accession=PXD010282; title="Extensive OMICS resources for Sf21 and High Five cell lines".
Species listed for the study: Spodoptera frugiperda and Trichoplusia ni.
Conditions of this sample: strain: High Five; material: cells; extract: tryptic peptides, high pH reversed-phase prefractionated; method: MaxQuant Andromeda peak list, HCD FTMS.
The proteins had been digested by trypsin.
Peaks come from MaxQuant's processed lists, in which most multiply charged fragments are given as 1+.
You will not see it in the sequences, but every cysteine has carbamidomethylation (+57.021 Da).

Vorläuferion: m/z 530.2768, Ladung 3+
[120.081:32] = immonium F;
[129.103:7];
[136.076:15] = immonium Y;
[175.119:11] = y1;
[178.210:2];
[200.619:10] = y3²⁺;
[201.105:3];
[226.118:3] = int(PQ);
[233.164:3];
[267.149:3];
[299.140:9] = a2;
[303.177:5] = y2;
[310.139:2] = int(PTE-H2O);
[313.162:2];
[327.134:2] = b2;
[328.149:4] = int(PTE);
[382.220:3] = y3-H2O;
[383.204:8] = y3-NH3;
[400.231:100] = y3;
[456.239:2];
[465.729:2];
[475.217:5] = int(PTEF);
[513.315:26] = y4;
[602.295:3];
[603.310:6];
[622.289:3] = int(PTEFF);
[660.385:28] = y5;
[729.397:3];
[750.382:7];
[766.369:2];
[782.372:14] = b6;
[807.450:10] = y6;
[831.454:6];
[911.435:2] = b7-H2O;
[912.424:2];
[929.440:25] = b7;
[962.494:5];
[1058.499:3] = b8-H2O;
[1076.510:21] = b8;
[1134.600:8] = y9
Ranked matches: {"YYKPTEFFIPQR": "99%"}
Monoisotopic mass: 1587.8086 Da
Backbone bonds with an ion: 8 of 11
Observed mass: 1587.809 Da
Peptide ends: one end was not made by the enzyme
Residues the ladder does not order: P4-E6